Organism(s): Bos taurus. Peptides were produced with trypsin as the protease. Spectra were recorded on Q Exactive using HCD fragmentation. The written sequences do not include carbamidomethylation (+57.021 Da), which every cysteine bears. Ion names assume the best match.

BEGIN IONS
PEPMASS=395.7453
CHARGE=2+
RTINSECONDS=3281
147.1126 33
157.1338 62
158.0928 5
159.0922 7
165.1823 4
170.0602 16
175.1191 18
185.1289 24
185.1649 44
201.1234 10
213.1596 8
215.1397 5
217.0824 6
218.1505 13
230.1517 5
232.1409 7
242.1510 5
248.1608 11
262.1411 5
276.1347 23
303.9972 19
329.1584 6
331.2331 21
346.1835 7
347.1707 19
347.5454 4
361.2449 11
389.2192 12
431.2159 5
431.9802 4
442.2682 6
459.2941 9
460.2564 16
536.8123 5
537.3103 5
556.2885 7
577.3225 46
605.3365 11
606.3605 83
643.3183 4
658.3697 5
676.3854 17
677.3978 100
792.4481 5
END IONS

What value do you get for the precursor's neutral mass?
789.476 Da [(m/z − 1.00728) × 2].

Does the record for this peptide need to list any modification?
The answer is no.

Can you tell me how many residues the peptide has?
The peptide has 7 residues.

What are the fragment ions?
y1 = 147.1126 | a2 = 157.1338 | b2 = 185.1289 | y2-NH3 = 201.1234 | y2 = 218.1505 | y4²⁺ = 230.1517 | int QL = 242.1510 | int FQ = 276.1347 | y3 = 331.2331 | int AFQ = 347.1707 | int FQL = 389.2192 | y4-NH3 = 442.2682 | y4 = 459.2941 | b4 = 460.2564 | y5 = 606.3605 | y6 = 677.3978

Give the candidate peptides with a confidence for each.
IAFQLAK (99%)

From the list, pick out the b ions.
b2 and b4.

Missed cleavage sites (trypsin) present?
There are none.